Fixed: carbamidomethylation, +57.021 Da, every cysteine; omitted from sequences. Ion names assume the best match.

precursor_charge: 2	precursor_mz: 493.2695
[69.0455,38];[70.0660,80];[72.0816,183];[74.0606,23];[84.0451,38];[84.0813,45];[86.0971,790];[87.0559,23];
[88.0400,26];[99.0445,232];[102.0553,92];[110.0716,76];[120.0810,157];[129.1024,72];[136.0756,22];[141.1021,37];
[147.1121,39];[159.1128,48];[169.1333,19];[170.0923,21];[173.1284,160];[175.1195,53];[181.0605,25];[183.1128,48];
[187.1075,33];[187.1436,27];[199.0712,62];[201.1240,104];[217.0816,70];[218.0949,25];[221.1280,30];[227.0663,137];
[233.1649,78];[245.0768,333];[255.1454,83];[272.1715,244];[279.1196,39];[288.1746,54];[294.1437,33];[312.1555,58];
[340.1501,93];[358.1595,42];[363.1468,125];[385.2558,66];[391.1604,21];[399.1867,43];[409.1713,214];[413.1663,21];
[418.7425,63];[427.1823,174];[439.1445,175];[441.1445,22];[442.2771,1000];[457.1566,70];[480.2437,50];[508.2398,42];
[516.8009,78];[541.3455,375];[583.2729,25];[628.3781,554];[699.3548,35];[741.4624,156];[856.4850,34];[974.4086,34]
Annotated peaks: Imm-P at 70.0660, Imm-V at 72.0816, Imm-E-18 at 84.0451, Imm-L/I at 86.0971, Imm-D at 88.0400, a1 at 102.0553, internal SV-28 at 159.1128, internal LS-28 at 173.1284, y1 at 175.1195, internal LS-18 at 183.1128, internal SV at 187.1075, internal LS at 201.1240, a2 at 217.0816, b2-18 at 227.0663, b2 at 245.0768, y2-17 at 255.1454, y2 at 272.1715, b3-18 at 340.1501, b3 at 358.1595, y3 at 385.2558, b4-18 at 427.1823, y4 at 442.2771, y5 at 541.3455, b6-18 at 583.2729, y6 at 628.3781, y7 at 741.4624, y8 at 856.4850
Top candidate: EDLSVGLPR, secure
Formula: C42H72N12O15 | Intensity explained: 69% | Bond coverage: 8 of 8 | Taxon: Homo sapiens | Measured neutral mass: 984.524 Da | Residues the ladder does not order: none

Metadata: The sample was taken from Homo sapiens. Recorded for this sample: strain: U2OS; treatment: hydroxyurea; time: 24 h; extract: His10-SUMO-2 conjugate purification (denaturing). Protease: trypsin. The spectra were recorded with HCD fragmentation.